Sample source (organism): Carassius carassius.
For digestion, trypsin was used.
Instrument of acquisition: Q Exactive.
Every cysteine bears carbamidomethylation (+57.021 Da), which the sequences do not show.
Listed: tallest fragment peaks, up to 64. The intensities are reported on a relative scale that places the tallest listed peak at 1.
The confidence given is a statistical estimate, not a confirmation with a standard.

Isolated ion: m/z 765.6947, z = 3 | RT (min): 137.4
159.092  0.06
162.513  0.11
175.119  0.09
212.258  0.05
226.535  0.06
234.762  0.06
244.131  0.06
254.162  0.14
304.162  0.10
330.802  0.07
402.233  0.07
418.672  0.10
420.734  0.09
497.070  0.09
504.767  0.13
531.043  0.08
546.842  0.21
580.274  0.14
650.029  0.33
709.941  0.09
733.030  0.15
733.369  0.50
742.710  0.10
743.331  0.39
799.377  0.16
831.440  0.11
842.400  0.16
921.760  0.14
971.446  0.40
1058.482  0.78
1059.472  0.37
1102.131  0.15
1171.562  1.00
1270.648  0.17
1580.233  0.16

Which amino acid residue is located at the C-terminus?
Arginine, i.e. R.

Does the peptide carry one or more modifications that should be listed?
Affirmative: phosphorylation on S5.

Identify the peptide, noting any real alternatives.
RPFDS[Phospho]VDKVLSEVYFEER (near certain)

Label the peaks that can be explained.
y_1+ 175.119, internal DK 244.131, b_2+ 254.162, y_2+ 304.162, y_4+ 580.274, precursor-H3PO4+++ 733.030, y_5+ 743.331, b_7-H3PO4+ 799.377, y_6+ 842.400, y_7+ 971.446, y_8+ 1058.482, y_9+ 1171.562

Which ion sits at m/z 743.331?
Peak at m/z 743.331, assigned y_5+: the last 5 residues (YFEER), charge 1+.

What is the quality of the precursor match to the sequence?
The m/z calculates to 765.6946, so the error is +0.1 ppm.

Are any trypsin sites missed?
The number of missed sites is 1: after K8.

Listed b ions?
b2.